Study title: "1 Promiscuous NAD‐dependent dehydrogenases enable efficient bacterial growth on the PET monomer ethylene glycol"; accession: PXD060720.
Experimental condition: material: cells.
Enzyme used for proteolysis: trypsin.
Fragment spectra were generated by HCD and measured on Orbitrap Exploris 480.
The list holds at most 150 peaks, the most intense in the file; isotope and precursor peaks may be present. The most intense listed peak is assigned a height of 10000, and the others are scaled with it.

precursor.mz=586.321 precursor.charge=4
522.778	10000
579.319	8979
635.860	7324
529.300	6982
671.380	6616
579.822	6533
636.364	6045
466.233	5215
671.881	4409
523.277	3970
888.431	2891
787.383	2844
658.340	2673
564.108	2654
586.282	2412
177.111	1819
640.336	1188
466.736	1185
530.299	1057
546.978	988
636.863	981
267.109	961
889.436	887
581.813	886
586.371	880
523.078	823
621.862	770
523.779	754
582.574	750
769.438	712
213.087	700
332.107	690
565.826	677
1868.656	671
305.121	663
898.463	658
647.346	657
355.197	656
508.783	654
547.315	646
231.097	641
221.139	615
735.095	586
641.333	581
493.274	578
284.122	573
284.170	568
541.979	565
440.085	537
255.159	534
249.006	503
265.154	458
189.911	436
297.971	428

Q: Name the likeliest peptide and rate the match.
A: HELATLEHLLLALTEEPDAVK (near certain)

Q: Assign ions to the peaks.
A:
213.087 int PD
231.097 int TE
265.154 y(5) 2+
267.109 b(2)
284.122 int PDA
466.233 b(8) 2+
466.736 b(8) 2+ isotope
493.274 int LEHL
522.778 b(9) 2+
523.277 b(9) 2+ isotope
523.779 b(9) 2+ 2nd isotope
529.300 y(5)
530.299 y(5) isotope
579.319 b(10) 2+
579.822 b(10) 2+ isotope
581.813 prec-H2O 4+
635.860 b(11) 2+
636.364 b(11) 2+ isotope
636.863 b(11) 2+ 2nd isotope
640.336 y(6)-H2O
647.346 b(6)-H2O
658.340 y(6)
671.380 b(12) 2+
671.881 b(12) 2+ isotope
769.438 b(14)-H2O 2+
787.383 y(7)
888.431 y(8)
889.436 y(8) isotope

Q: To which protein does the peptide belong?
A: ATP-dependent Clp protease, ATP-binding subunit clpA (Pden_3812, A1B8N4), residues 24 to 44.